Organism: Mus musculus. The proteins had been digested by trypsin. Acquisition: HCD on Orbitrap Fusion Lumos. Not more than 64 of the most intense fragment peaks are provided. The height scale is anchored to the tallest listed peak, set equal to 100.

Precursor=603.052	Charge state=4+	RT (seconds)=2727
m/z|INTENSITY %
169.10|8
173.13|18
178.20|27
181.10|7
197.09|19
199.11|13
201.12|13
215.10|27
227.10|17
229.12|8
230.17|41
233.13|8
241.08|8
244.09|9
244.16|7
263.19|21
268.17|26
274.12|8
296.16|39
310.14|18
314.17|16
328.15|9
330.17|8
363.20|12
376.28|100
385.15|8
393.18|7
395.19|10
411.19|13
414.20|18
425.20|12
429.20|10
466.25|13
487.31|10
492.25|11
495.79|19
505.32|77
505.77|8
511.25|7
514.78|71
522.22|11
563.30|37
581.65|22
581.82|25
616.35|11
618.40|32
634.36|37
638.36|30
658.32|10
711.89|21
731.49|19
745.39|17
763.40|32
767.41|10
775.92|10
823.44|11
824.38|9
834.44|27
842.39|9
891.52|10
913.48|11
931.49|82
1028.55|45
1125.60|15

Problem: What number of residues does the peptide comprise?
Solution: Its length is 20 residues.

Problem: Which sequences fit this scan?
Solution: [Acetyl]-ATVEPETTPTTNPPPAEEEK[TMT6plex]
Certainty: secure

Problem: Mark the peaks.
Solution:
- 376.28: y1 +K[TMT6plex]
- 505.32: y2 +E
- 634.36: y3 +E
- 763.40: y4 +E
- 834.44: y5 +A
- 931.49: y6 +P
- 466.25: y6(2+)
- 1028.55: y7 +P
- 514.78: y7(2+)
- 1125.60: y8 +P
- 563.30: y8(2+)
- 215.10: b2 +[Acetyl]-AT
- 314.17: b3 +V
- 487.31: y2-H2O
- 244.16: y2-H2O(2+)
- 616.35: y3-H2O
- 745.39: y4-H2O
- 913.48: y6-H2O
- 505.77: y7-H2O(2+)
- 197.09: b2-H2O
- 296.16: b3-H2O
- 425.20: b4-H2O
- 169.10: internal PA
- 173.13: internal TV-CO
- 181.10: internal TP-H2O
- 199.11: internal TP
- 201.12: internal TV
- 227.10: internal EP
- 229.12: internal VE
- 310.14: internal PET-H2O
- 328.15: internal PET
- 330.17: internal TVE
- 363.20: internal PPPA
- 395.19: internal PPAE
- 414.20: internal PTTN
- 429.20: internal PETT
- 492.25: internal PPPAE
- 511.25: internal PTTNP
- 230.17: intact tag